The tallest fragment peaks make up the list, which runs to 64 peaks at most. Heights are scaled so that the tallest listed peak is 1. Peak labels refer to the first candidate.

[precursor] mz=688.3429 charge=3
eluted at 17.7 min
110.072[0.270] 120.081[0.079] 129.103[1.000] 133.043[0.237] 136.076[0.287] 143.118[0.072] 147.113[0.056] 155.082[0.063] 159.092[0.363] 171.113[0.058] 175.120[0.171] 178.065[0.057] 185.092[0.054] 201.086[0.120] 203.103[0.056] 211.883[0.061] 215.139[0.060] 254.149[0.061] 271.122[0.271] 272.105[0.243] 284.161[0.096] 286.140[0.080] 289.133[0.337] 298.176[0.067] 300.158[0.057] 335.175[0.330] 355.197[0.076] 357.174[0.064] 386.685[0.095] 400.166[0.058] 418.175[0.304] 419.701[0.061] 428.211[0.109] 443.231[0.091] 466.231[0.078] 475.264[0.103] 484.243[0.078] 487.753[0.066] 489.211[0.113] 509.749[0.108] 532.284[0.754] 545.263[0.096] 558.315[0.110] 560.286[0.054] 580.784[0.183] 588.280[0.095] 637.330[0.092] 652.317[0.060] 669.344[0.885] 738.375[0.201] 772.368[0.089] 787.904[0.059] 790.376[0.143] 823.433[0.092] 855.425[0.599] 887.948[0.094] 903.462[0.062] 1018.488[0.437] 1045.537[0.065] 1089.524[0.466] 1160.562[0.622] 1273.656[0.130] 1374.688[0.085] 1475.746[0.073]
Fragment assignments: 175.120 y1, 475.264 y4, 532.284 y5, 669.344 y6, 335.175 y6(2+), 855.425 y7, 428.211 y7(2+), 1018.488 y8, 509.749 y8(2+), 1089.524 y9, 545.263 y9(2+), 1160.562 y10, 580.784 y10(2+), 1273.656 y11, 637.330 y11(2+), 1374.688 y12, 1475.746 y13, 738.375 y13(2+), 787.904 y14(2+), 823.433 y15(2+), 887.948 y16(2+), 289.133 b2, 418.175 b3, 489.211 b4, 588.280 b5, 790.376 b7, 903.462 b8, 487.753 b9(2+), 1045.537 b10, 652.317 y6-NH3, 419.701 y7-NH3(2+), 271.122 b2-H2O, 272.105 b2-NH3, 400.166 b3-H2O, 772.368 b7-H2O, 386.685 b7-H2O(2+), 443.231 b8-H2O(2+), 133.043 a1, 560.286 a5, 143.118 internal AV-CO, 171.113 internal AV, 185.092 internal TT-H2O, 201.086 internal EA, 203.103 internal TT, 215.139 internal TI, 300.158 internal EAV, 110.072 immonium H, 136.076 immonium Y, 159.092 immonium W
Candidate sequences:
* C(+57.02)KEAVTTIAAYWHGTQAR | 99%
Mods: carbamidomethylation on C1
Calculated monoisotopic mass: 2062.0054 Da
Mass error: +0.7 ppm
Share of listed intensity explained: 82%
Protein match: Unconventional myosin-Ib (MYO1B, O43795)
Precursor neutral mass: 2062.007 Da

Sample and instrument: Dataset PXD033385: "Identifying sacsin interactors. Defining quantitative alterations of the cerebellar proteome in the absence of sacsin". Species listed for the study: Homo sapiens and Mus musculus. Sample details: strain: SH-SY5Y; material: SH-SY5Y cells differentiated into neurons; genotype: wild type; treatment: anti-sacsin immunoprecipitation; extract: sacsin immunoprecipitation eluate; method: Q Exactive HF. The proteins underwent trypsin digestion. Peptide fragmentation: HCD.